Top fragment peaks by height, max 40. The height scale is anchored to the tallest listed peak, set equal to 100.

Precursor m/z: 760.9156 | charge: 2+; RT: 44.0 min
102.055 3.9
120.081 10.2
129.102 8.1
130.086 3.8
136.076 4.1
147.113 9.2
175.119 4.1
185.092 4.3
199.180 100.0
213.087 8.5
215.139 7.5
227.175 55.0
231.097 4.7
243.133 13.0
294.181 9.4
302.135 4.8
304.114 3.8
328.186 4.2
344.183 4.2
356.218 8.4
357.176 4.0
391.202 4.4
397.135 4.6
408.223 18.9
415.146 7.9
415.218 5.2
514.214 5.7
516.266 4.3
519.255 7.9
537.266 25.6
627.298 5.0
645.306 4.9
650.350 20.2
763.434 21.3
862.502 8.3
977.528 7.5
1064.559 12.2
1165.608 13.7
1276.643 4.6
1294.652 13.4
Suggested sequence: LLETSDVLIENFK
Est. probability: 99%
Monoisotopic mass: 1519.8134 Da
Error: +2.2 ppm
Share of listed intensity explained: 90%
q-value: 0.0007
Protein: CoA transferase (PCOR1329_LOCUS71042, A0ABN9WVT7)
Location: 11-23
Measured neutral mass: 1519.817 Da
Assignments:
* 199.18 = a2
* 227.18 = b2
* 537.27 = y4
* 763.43 = y6
* 650.35 = y5
* 408.22 = y3
* 1165.61 = y10
* 1294.65 = y11
* 243.13 = int LE
* 1064.56 = y9
* 120.08 = imm. F
* 294.18 = y2
* 147.11 = y1
* 213.09 = int ET-H2O
* 356.22 = b3
* 862.50 = y7
* 129.10 = y1-H2O
* 519.26 = y4-H2O
* 977.53 = y8
* 215.14 = int LE-CO
* 415.22 = int SDVL
* 302.14 = int SDV
* 231.10 = int ET
* 1276.64 = y11-H2O
* 344.18 = int LET
* 328.19 = int DVL
* 357.18 = int IEN
* 102.06 = imm. E
* 304.11 = int TSD
* 130.09 = y1-NH3

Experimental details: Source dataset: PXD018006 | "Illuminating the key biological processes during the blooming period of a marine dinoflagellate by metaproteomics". Species sampled: Prorocentrum donghaiense. The sample: material: cells (field phytoplankton); setting: coastal sea, dinoflagellate bloom area; extract: tryptic peptides, high-pH reversed-phase fraction. Digest: trypsin. Instrument and fragmentation method: Q Exactive HF, HCD.